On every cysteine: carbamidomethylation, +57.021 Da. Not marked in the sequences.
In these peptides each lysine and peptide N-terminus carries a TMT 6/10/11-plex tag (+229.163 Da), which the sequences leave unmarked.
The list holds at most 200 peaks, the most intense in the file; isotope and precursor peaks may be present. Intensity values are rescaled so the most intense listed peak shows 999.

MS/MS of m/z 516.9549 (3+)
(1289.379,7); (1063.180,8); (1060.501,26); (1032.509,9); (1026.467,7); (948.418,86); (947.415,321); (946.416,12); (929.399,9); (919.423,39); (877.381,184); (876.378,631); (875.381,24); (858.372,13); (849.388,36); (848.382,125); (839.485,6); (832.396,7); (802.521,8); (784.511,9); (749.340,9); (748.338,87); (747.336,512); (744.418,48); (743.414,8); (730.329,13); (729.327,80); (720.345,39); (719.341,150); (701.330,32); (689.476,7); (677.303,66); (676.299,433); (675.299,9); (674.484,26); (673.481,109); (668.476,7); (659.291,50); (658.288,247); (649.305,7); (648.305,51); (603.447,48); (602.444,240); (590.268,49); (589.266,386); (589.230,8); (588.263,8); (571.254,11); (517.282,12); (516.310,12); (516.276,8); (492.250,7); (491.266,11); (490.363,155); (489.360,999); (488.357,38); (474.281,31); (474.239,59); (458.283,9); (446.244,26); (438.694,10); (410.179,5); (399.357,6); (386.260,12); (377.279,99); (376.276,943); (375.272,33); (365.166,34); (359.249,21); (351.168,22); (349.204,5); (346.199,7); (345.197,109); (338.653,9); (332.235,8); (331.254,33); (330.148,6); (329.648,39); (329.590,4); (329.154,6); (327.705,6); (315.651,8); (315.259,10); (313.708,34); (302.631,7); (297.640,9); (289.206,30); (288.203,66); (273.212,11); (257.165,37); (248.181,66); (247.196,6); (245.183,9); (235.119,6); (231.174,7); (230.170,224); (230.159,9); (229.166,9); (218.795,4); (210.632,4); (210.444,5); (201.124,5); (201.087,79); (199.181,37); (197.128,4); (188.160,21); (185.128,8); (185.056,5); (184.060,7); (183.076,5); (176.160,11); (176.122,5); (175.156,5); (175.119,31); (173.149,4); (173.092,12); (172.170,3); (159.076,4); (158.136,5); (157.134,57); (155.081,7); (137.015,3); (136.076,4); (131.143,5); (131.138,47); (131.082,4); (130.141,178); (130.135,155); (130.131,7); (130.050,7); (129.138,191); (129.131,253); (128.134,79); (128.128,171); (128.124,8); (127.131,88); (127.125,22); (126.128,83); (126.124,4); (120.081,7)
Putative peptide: DEDSAEALLK (confidence 99%)
Explained intensity: 89%
Cleavages seen: 9 of 9
Protein: Spectrin alpha chain, non-erythrocytic 1 (SPTAN1, Q13813)
Location: 921-930
Protein's organism: Homo sapiens
Precursor neutral mass: 1547.843 Da
Peak assignments: 376.276 y1; 489.360 y2; 245.183 y2²⁺; 602.444 y3; 673.481 y4; 802.521 y5; 345.197 b1; 474.239 b2; 589.266 b3; 676.299 b4; 747.336 b5; 876.378 b6; 947.415 b7; 1060.501 b8; 359.249 y1-NH3; 784.511 y5-H2O; 571.254 b3-H2O; 658.288 b4-H2O; 729.327 b5-H2O; 858.372 b6-H2O; 929.399 b7-H2O; 446.244 a2; 648.305 a4; 719.341 a5; 848.382 a6; 919.423 a7; 1032.509 a8; 131.082 int(SA-CO); 157.134 int(AL-CO); 159.076 int(SA); 173.092 int(AE-CO); 183.076 int(AE-H2O); 185.128 int(AL); 201.087 int(AE); 230.170 whole tag; 126.124 tag reporter; 126.128 tag reporter; 127.125 tag reporter; 127.131 tag reporter; 128.124 tag reporter; 128.128 tag reporter; 128.134 tag reporter; 129.131 tag reporter; 129.138 tag reporter; 130.131 tag reporter; 130.135 tag reporter; 130.141 tag reporter; 131.138 tag reporter; 131.143 tag reporter; 158.136 int(AL-CO)+i; 231.174 whole tag+i; 346.199 b1+i; 377.279 y1+i; 490.363 y2+i; 590.268 b3+i; 603.447 y3+i; 649.305 a4+i; 659.291 b4-H2O+i; 674.484 y4+i; 677.303 b4+i; 720.345 a5+i; 730.329 b5-H2O+i; 748.338 b5+i; 749.340 b5+2i; 849.388 a6+i; 877.381 b6+i; 948.418 b7+i

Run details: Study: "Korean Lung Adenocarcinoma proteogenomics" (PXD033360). Sampled organism(s): Homo sapiens. Sample details: material: lung tissue; clinical group: never-smoker lung adenocarcinoma without EGFR or ALK alteration; extract: tryptic peptides, high-pH reversed-phase fraction, global proteome; fraction: 12. Proteins were cut into peptides with trypsin. Data were collected with HCD fragmentation on Q Exactive.